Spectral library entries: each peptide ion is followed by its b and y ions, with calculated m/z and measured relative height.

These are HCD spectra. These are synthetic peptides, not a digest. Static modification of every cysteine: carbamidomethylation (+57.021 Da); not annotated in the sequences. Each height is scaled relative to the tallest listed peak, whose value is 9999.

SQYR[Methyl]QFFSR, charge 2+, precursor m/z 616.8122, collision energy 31
```
• (175.119, 9501) y1
• (216.098, 9999) b2
• (262.151, 2099) y2
• (339.172, 200) b5++
• (379.161, 1400) b3
• (409.219, 2400) y3
• (412.706, 900) b6++
• (427.735, 300) y6++
• (509.267, 1600) y7++
• (549.278, 2300) b4
• (556.288, 4499) y4
• (573.296, 400) y8++
• (677.337, 1899) b5
• (684.346, 8900) y5
• (824.405, 4499) b6
• (971.473, 5297) b7
• (1058.505, 4899) b8
```

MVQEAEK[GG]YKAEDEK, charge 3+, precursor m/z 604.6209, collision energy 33
```
• (147.113, 3501) y1
• (231.116, 5600) b2
• (276.155, 9999) y2
• (359.175, 1800) b3
• (360.182, 300) y6++
• (391.182, 2600) y3
• (441.714, 500) y7++
• (488.217, 400) b4
• (520.225, 1500) y4
• (562.783, 2700) y8++
• (591.262, 4799) y5
• (627.304, 2099) y9++
• (662.823, 6899) y10++
• (719.357, 3999) y6
• (727.344, 7299) y11++
• (791.373, 8100) y12++
• (840.907, 3601) y13++
• (882.420, 4099) y7
• (1124.558, 1500) y8
• (1253.601, 1000) y9
• (1324.638, 1600) y10
• (1453.681, 500) y11
```

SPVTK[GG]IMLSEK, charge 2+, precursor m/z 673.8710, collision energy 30
```
• (147.113, 2099) y1
• (185.092, 3899) b2
• (276.155, 800) y2
• (284.160, 2900) b3
• (363.187, 4299) y3
• (385.208, 1200) b4
• (476.271, 2700) y4
• (481.771, 400) y7++
• (532.294, 1999) y8++
• (581.829, 1400) y9++
• (607.312, 3601) y5
• (627.346, 1400) b5
• (630.355, 6601) y10++
• (720.396, 4899) y6
• (740.430, 1300) b6
• (871.471, 1000) b7
• (962.534, 4099) y7
• (984.555, 1500) b8
• (1063.582, 9999) y8
• (1071.587, 300) b9
• (1162.650, 3401) y9
• (1200.629, 400) b10
```

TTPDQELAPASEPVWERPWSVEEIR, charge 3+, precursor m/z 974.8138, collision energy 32
```
• (175.119, 330) y1
• (203.103, 220) b2
• (288.203, 1099) y2
• (417.246, 220) y3
• (586.315, 220) y9++
• (841.936, 1208) y13++
• (906.457, 110) y14++
• (949.973, 330) y15++
• (954.460, 110) b17++
• (985.492, 330) y16++
• (1015.521, 330) y8
• (1034.018, 9999) y17++
• (1069.537, 3955) y18++
• (1126.079, 2087) y19++
• (1171.622, 110) y9
• (1190.600, 989) y20++
• (1254.630, 330) y21++
• (1312.143, 330) y22++
• (1360.669, 549) y23++
```

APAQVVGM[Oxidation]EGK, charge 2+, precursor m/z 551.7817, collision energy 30
```
• (147.113, 400) y1
• (169.097, 5000) b2
• (204.134, 1600) y2
• (240.134, 1800) b3
• (318.655, 100) y6++
• (333.177, 600) y3
• (368.193, 2400) b4
• (432.218, 300) y8++
• (467.261, 1899) b5
• (467.737, 300) y9++
• (480.212, 400) y4
• (516.263, 9999) y10++
• (537.234, 4699) y5
• (566.330, 700) b6
• (623.351, 200) b7
• (636.302, 6899) y6
• (735.371, 6098) y7
• (770.387, 200) b8
• (863.429, 3100) y8
• (899.429, 700) b9
• (934.466, 6000) y9
• (1031.519, 400) y10
```

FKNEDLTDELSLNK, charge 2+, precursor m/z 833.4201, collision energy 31
```
• (147.113, 1000) y1
• (261.156, 3300) y2
• (374.240, 1300) y3
• (390.214, 2500) b3
• (461.272, 3701) y4
• (519.256, 2199) b4
• (574.356, 1300) y5
• (634.283, 900) b5
• (638.817, 600) y11++
• (703.398, 1300) y6
• (747.367, 700) b6
• (759.886, 1700) y13++
• (818.425, 1300) y7
• (848.415, 400) b7
• (919.473, 3100) y8
• (963.442, 400) b8
• (1032.557, 1700) y9
• (1092.484, 700) b9
• (1147.584, 3100) y10
• (1205.568, 400) b10
• (1276.627, 9999) y11
• (1292.600, 300) b11
```

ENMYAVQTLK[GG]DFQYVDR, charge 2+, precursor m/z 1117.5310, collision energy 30
```
• (175.119, 2900) y1
• (244.093, 6401) b2
• (290.146, 2199) y2
• (375.133, 6401) b3
• (389.214, 1899) y3
• (538.197, 1899) b4
• (552.278, 3999) y4
• (592.788, 400) y8++
• (609.234, 3899) b5
• (680.336, 2600) y5
• (708.302, 1999) b6
• (763.884, 300) y11++
• (813.418, 800) y12++
• (827.405, 5400) y6
• (836.361, 500) b7
• (848.936, 1000) y13++
• (930.468, 1200) y14++
• (937.408, 500) b8
• (942.432, 7099) y7
• (995.988, 500) y15++
• (1050.492, 300) b9
• (1184.569, 7699) y8
• (1297.654, 5497) y9
• (1398.701, 9101) y10
• (1526.760, 9999) y11
• (1625.828, 4899) y12
• (1696.865, 3899) y13
• (1859.929, 800) y14
```

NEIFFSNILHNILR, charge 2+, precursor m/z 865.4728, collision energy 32
```
• (175.119, 1100) y1
• (244.093, 9999) b2
• (288.203, 700) y2
• (357.177, 6899) b3
• (401.287, 400) y3
• (496.804, 100) y8++
• (504.245, 1300) b4
• (515.330, 1800) y4
• (540.320, 600) y9++
• (613.854, 1000) y10++
• (651.314, 300) b5
• (652.389, 3401) y5
• (687.388, 1899) y11++
• (738.346, 200) b6
• (743.930, 1400) y12++
• (765.473, 3601) y6
• (808.451, 200) y13++
• (852.389, 200) b7
• (878.557, 1300) y7
• (965.473, 400) b8
• (992.600, 2199) y8
• (1079.632, 5898) y9
• (1215.616, 200) b10
• (1226.700, 5898) y10
• (1329.659, 200) b11
• (1373.769, 6699) y11
• (1442.743, 200) b12
• (1486.853, 1100) y12
• (1555.827, 100) b13
```

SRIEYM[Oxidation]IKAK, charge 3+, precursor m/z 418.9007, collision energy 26
```
• (147.113, 1899) y1
• (218.150, 2199) y2
• (230.168, 500) y4++
• (243.637, 600) b4++
• (244.140, 1100) b2
• (303.686, 900) y5++
• (325.169, 700) b5++
• (346.245, 2400) y3
• (357.224, 1400) b3
• (385.217, 1600) y6++
• (398.687, 1300) b6++
• (459.329, 5097) y4
• (486.267, 9999) b4
• (506.281, 500) y8++
• (554.795, 2199) b9++
• (606.364, 2099) y5
• (649.330, 7201) b5
• (769.428, 400) y6
• (796.366, 1700) b6
• (909.450, 1200) b7
```